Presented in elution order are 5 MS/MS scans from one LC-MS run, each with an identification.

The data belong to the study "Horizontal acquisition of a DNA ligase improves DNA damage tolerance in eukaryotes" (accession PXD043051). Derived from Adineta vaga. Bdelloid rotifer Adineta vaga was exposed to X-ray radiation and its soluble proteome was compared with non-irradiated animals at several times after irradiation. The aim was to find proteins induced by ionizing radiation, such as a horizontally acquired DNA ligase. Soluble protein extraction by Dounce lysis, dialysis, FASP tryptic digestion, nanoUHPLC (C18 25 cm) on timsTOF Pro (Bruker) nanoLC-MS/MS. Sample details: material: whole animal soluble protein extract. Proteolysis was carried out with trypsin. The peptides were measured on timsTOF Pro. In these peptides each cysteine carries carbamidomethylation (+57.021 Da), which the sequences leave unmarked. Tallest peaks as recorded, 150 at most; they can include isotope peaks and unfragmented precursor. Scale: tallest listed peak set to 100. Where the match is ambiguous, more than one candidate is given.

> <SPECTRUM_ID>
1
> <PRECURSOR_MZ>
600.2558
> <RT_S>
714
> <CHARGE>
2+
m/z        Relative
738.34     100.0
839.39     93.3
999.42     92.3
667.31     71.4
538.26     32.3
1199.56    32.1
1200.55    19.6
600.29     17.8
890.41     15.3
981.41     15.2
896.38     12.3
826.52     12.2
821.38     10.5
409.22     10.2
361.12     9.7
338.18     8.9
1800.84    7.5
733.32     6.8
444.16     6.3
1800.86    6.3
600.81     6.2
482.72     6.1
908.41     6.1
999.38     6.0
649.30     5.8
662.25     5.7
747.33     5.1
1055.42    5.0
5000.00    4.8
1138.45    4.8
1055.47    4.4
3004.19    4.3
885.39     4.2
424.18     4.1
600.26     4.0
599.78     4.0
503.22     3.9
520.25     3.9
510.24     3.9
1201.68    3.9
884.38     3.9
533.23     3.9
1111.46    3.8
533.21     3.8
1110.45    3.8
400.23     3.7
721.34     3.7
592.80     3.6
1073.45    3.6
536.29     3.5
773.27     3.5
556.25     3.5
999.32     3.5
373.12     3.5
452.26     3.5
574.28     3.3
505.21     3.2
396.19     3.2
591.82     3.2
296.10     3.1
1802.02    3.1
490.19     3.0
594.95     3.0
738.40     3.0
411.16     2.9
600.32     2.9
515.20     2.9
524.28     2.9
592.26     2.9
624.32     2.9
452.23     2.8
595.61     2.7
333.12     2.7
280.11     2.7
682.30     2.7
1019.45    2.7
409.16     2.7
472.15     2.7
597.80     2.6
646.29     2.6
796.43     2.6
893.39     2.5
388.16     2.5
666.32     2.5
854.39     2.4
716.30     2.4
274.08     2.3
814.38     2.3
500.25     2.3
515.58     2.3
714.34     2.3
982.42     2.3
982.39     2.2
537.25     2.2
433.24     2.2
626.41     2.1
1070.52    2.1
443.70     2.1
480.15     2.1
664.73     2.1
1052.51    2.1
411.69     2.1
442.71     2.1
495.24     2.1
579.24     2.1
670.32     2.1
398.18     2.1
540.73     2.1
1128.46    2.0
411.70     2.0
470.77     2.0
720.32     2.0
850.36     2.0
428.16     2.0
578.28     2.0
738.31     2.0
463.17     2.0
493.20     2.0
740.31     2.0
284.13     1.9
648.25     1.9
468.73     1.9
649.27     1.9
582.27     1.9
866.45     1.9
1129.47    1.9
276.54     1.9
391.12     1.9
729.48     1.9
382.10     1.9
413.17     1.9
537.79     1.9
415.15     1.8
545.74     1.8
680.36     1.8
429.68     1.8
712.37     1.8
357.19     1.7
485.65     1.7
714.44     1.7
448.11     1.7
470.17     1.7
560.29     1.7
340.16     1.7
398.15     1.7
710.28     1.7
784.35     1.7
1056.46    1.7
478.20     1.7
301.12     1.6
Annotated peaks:
m/z 333.12: a3
m/z 338.18: y2
m/z 361.12: b3
m/z 409.22: y3
m/z 411.69: y7-NH3^2
m/z 444.16: b4-H2O
m/z 493.20: internal EEAY
m/z 505.21: a5
m/z 515.20: b5-H2O
m/z 520.25: y4-H2O
m/z 533.21: b5
m/z 538.26: y4
m/z 600.26: p^2
m/z 649.30: y5-H2O
m/z 662.25: b6
m/z 667.31: y5
m/z 738.34: y6
m/z 821.38: y7-H2O
m/z 839.39: y7
m/z 981.41: y8-H2O
m/z 982.39: y8-NH3
m/z 982.42: y8-H2O iso1
m/z 999.42: y8
m/z 1110.45: y9-H2O
m/z 1111.46: y9-H2O iso1
m/z 1128.46: y9
m/z 1129.47: y9 iso1
First choice: AECTAEEAYR
Estimated confidence: almost certain, 99%
Precursor mass error: +3.8 ppm; Explained intensity: 53%

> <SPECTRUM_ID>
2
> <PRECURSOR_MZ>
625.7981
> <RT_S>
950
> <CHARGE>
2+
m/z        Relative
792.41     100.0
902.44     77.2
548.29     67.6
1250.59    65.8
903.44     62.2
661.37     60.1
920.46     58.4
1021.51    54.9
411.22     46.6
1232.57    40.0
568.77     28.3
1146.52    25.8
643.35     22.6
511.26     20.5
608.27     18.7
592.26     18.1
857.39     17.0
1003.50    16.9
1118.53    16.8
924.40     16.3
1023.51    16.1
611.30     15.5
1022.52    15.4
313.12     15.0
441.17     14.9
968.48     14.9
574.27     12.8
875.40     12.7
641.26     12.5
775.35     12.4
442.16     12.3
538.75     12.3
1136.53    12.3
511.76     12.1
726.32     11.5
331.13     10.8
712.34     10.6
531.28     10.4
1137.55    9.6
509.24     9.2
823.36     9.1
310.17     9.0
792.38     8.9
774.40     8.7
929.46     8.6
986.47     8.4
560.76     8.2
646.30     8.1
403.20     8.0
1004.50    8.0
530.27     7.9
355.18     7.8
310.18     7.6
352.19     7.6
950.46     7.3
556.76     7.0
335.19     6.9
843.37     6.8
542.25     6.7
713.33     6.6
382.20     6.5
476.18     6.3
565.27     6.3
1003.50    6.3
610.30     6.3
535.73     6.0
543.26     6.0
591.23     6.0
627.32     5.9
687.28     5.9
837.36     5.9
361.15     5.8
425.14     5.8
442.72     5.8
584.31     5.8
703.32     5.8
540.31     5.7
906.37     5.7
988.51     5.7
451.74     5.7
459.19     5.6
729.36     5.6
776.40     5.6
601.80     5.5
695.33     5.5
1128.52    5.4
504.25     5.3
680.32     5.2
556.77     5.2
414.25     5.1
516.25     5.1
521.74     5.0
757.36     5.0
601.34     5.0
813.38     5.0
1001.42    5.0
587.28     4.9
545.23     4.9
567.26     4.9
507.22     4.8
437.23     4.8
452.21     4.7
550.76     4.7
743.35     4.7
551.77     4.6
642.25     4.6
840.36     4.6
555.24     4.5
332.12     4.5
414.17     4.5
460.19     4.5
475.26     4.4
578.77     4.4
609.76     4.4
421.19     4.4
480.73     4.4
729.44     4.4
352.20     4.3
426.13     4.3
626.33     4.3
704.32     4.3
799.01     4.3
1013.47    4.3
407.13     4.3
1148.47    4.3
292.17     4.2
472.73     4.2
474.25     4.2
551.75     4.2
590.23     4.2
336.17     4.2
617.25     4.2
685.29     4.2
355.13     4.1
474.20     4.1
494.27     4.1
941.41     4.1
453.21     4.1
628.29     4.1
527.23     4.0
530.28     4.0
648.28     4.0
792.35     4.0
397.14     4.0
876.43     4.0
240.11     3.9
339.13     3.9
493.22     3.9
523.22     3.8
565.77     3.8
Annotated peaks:
m/z 292.17: y2-H2O
m/z 310.18: y2
m/z 313.12: b3-H2O
m/z 331.13: b3
m/z 352.20: internal LHT
m/z 361.15: internal TQM
m/z 411.22: y3
m/z 441.17: b4-H2O
m/z 442.16: b4-NH3
m/z 459.19: b4
m/z 511.26: y8^2
m/z 511.76: y8^2 iso1
m/z 530.27: y4-H2O
m/z 548.29: y4
m/z 568.77: y9^2
m/z 590.23: b5
m/z 643.35: y5-H2O
m/z 661.37: y5
m/z 685.29: b6-H2O
m/z 703.32: b6
m/z 704.32: b6 iso1
m/z 774.40: y6-H2O
m/z 792.41: y6
m/z 823.36: b7-NH3
m/z 840.36: b7
m/z 902.44: y7-H2O
m/z 903.44: y7-H2O iso1
m/z 920.46: y7
m/z 924.40: b8-NH3
m/z 941.41: b8
m/z 1003.50: y8-H2O
m/z 1004.50: y8-NH3
m/z 1021.51: y8
m/z 1022.52: y8 iso1
m/z 1023.51: y8 iso2
m/z 1118.53: y9-H2O
m/z 1136.53: y9
m/z 1250.59: p
First choice: NDTQMLHTYK
Estimated confidence: almost certain, 99%
Precursor mass error: +4.4 ppm; Explained intensity: 54%

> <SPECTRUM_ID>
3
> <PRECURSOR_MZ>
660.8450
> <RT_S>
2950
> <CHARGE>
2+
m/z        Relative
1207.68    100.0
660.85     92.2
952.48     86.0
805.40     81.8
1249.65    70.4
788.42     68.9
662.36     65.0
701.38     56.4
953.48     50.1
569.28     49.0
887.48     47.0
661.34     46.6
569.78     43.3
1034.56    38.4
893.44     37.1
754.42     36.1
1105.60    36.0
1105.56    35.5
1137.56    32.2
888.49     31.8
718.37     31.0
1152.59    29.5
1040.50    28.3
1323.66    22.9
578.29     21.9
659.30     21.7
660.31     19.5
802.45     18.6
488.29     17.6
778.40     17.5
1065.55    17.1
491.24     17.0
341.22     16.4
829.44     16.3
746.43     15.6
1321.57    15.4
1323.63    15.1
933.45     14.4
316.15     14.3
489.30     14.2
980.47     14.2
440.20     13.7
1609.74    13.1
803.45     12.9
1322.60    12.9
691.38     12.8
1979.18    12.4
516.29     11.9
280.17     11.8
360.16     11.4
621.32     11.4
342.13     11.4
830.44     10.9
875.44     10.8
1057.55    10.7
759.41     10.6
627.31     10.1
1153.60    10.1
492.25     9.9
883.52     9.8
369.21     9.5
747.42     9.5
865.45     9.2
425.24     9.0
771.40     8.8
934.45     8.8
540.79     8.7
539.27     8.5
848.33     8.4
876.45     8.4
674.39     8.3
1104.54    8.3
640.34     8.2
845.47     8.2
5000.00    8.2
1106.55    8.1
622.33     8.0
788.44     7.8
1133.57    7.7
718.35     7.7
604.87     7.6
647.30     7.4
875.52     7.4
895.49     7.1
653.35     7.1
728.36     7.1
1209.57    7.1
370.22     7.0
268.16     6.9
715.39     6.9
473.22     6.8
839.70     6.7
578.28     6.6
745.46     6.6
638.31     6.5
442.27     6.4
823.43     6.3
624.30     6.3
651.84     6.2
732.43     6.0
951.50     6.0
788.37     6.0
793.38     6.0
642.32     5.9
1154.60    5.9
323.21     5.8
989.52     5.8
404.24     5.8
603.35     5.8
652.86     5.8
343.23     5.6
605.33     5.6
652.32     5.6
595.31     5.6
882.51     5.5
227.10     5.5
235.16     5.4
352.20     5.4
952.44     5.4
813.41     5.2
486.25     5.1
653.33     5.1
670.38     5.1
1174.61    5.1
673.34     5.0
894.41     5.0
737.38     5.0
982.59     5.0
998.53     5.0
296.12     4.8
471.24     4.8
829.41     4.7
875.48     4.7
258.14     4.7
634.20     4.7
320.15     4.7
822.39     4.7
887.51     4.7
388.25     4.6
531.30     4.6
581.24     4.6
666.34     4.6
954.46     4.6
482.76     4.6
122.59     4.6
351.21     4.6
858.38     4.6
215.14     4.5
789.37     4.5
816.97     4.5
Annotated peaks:
m/z 258.14: y2-H2O
m/z 351.21: b4-H2O
m/z 369.21: b4
m/z 488.29: a5
m/z 491.24: y4
m/z 492.25: y4 iso1
m/z 516.29: b5
m/z 651.84: p-H2O^2
m/z 652.32: p-NH3^2
m/z 718.37: y6
m/z 788.37: y7-NH3
m/z 789.37: y7-NH3 iso1
m/z 805.40: y7
m/z 813.41: b8-NH3
m/z 952.48: y8
m/z 953.48: y8 iso1
m/z 1065.55: y9
m/z 1152.59: y10
m/z 1153.60: y10 iso1
m/z 1154.60: y10 iso2
m/z 1249.65: y11
First choice: APSIFSNITNEK
Estimated confidence: almost certain, 99%
Precursor mass error: +2.5 ppm; Explained intensity: 21%

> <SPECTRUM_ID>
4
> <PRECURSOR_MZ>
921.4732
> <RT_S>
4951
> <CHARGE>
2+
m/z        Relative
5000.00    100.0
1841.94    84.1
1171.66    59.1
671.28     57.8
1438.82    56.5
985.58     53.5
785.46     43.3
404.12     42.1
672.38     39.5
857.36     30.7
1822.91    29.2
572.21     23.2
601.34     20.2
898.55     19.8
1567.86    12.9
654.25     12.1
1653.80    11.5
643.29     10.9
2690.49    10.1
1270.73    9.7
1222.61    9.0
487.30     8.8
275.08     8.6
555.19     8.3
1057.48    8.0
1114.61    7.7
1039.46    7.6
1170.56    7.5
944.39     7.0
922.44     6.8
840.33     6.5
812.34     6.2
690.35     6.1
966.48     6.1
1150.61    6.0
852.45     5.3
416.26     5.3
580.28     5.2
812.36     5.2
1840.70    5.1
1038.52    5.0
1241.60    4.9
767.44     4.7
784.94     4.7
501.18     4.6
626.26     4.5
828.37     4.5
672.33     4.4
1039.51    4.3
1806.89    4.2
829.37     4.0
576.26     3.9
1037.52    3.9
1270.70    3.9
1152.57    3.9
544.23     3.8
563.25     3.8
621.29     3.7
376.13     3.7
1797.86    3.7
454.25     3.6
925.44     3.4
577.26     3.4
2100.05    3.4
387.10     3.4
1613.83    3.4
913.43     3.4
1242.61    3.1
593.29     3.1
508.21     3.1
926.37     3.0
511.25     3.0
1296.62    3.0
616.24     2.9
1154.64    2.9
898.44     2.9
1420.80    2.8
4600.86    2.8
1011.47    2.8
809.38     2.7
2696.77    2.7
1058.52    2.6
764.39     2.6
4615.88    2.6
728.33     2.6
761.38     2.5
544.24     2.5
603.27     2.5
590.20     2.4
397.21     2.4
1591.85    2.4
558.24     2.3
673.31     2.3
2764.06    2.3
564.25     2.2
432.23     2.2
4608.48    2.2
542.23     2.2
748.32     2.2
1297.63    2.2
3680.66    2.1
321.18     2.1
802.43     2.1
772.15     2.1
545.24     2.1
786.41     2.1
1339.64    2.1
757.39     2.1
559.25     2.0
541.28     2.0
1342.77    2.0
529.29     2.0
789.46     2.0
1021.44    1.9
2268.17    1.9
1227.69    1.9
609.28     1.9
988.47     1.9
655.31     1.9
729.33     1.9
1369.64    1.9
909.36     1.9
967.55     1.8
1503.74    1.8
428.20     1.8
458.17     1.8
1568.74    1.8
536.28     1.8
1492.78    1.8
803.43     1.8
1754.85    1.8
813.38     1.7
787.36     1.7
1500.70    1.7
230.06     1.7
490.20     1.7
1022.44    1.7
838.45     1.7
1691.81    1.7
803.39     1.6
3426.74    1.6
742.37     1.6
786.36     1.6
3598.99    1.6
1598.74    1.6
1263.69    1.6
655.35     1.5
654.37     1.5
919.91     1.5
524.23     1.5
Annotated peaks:
m/z 275.08: b2
m/z 376.13: a3
m/z 387.10: b3-NH3
m/z 397.21: internal EPAV
m/z 404.12: b3
m/z 416.26: y3
m/z 454.25: internal PAVW
m/z 487.30: y4
m/z 501.18: b4
m/z 541.28: internal PAVWS
m/z 555.19: b5-NH3
m/z 572.21: b5
m/z 601.34: y5
m/z 643.29: a6
m/z 654.25: b6-NH3
m/z 654.37: internal PAVWSI
m/z 655.35: y6-NH3
m/z 671.28: b6
m/z 672.38: y6
m/z 785.46: y7
m/z 829.37: a7
m/z 840.33: b7-NH3
m/z 857.36: b7
m/z 898.55: y8
m/z 944.39: b8
m/z 985.58: y9
m/z 1039.46: b9-H2O
m/z 1057.48: b9
m/z 1154.64: y10-NH3
m/z 1170.56: b10
m/z 1171.66: y10
m/z 1241.60: b11
m/z 1242.61: b11 iso1
m/z 1270.73: y11
m/z 1420.80: y13-H2O
m/z 1438.82: y13
m/z 1567.86: y14
m/z 1841.94: p
First choice: CNEPAVWSILANAQIR
Estimated confidence: almost certain, 99%
Precursor mass error: +3.5 ppm; Explained intensity: 60%

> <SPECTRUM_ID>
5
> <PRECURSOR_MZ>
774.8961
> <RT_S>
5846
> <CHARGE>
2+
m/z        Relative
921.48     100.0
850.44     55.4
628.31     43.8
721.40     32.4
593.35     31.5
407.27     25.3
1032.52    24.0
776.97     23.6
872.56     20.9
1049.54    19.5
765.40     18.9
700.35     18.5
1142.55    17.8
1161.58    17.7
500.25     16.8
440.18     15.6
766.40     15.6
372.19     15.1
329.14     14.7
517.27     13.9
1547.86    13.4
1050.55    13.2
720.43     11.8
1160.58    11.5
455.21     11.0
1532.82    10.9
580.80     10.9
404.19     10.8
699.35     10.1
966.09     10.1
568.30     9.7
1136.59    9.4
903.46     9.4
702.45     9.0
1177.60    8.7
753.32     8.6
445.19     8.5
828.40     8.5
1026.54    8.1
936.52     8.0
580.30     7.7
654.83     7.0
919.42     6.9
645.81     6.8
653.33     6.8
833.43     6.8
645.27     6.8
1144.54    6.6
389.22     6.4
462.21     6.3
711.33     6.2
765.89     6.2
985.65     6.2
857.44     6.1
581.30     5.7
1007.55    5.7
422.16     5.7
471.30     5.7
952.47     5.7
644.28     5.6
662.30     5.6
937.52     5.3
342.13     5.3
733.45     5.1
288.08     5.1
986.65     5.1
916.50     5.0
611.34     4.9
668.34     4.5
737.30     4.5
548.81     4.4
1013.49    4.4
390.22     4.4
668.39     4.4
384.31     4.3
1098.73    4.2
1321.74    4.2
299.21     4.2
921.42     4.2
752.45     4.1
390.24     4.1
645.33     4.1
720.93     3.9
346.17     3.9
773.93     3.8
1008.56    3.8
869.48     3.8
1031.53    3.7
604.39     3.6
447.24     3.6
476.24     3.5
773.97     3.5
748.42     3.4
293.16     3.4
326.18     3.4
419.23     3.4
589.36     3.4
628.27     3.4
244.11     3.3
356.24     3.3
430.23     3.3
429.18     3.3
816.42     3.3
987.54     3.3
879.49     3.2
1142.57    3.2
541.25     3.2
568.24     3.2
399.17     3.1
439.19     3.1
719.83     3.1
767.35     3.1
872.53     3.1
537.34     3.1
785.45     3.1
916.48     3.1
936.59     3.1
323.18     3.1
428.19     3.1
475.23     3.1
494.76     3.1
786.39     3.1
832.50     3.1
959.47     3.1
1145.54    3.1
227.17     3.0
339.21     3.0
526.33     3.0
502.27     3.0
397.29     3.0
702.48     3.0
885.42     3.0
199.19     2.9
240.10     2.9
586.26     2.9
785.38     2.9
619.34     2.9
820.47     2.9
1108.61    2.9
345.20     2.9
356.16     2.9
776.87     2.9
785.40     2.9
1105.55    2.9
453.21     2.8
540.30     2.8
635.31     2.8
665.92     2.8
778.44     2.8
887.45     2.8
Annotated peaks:
m/z 329.14: internal QAE
m/z 372.19: b3
m/z 389.22: internal LFQ
m/z 390.24: y3-NH3
m/z 404.19: internal FQQ
m/z 407.27: y3
m/z 447.24: internal WFL
m/z 475.23: internal FQQA
m/z 500.25: b4
m/z 580.30: y9-H2O^2
m/z 580.80: y9-NH3^2
m/z 581.30: y9-NH3^2 iso1
m/z 593.35: y4
m/z 628.31: b5
m/z 699.35: b6
m/z 721.40: y5
m/z 765.89: p-H2O^2
m/z 828.40: b7
m/z 833.43: y6-NH3
m/z 850.44: y6
m/z 903.46: y7-H2O
m/z 921.48: y7
m/z 1031.53: y8-H2O
m/z 1032.52: y8-NH3
m/z 1049.54: y8
m/z 1050.55: y8 iso1
m/z 1160.58: y9-NH3
m/z 1177.60: y9
First choice: (-17.03)-QLFQQAEQWFLK
Estimated confidence: almost certain, 99%
Precursor mass error: +0.2 ppm; Explained intensity: 43%